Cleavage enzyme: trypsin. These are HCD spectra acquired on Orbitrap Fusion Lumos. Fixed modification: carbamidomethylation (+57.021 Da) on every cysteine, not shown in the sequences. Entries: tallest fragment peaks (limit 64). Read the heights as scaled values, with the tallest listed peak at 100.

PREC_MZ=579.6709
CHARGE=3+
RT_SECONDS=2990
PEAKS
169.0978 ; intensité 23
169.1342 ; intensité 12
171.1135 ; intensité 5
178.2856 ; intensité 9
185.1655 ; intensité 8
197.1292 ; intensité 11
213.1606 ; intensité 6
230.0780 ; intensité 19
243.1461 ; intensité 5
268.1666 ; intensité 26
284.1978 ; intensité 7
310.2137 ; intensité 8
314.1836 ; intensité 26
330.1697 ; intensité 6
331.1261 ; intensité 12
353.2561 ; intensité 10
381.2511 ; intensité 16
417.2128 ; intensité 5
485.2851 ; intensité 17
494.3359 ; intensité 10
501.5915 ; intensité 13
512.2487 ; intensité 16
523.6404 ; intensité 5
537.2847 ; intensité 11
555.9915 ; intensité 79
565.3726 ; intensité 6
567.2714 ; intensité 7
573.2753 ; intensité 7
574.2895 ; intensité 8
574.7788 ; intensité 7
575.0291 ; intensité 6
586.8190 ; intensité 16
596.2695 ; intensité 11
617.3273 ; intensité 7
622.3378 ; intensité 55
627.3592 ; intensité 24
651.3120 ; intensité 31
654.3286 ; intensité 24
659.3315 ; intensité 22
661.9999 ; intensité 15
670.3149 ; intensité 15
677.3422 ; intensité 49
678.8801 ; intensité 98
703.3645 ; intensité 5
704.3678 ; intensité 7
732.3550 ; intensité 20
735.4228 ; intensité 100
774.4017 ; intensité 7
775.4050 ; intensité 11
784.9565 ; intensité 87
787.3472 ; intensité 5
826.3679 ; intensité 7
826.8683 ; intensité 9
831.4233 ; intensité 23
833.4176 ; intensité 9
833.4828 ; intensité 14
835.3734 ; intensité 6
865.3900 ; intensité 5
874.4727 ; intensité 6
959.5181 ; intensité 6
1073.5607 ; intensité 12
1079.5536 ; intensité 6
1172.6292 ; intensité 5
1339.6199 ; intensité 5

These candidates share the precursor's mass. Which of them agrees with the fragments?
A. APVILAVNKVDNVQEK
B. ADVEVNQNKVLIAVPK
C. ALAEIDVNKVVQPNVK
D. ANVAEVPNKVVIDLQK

Option: A; peptide: APVILAVNKVDNVQEK. How many b and y ions match? 18 for A, 1 for B, 1 for C and 1 for D.

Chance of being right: 99%
Fragment ions:
b2 169.10
internal PV-28 169.13
internal AV 171.11
internal VI-28 185.17
internal PV 197.13
internal VI 213.16
internal DN 230.08
internal NK 243.15
b3 268.17
internal LAV 284.20
internal PVI 310.21
a4 353.26
b4 381.25
b5 494.34
y14(3+) 523.64
y9(2+) 537.28
y15(3+) 555.99
b6 565.37
y10(2+) 586.82
y5 617.33
y11(2+) 622.34
y12(2+) 678.88
y6 732.36
y13(2+) 735.42
y14(2+) 784.96
y7 831.42
y15(2+) 833.48
y8 959.52
y9 1073.56
y10 1172.63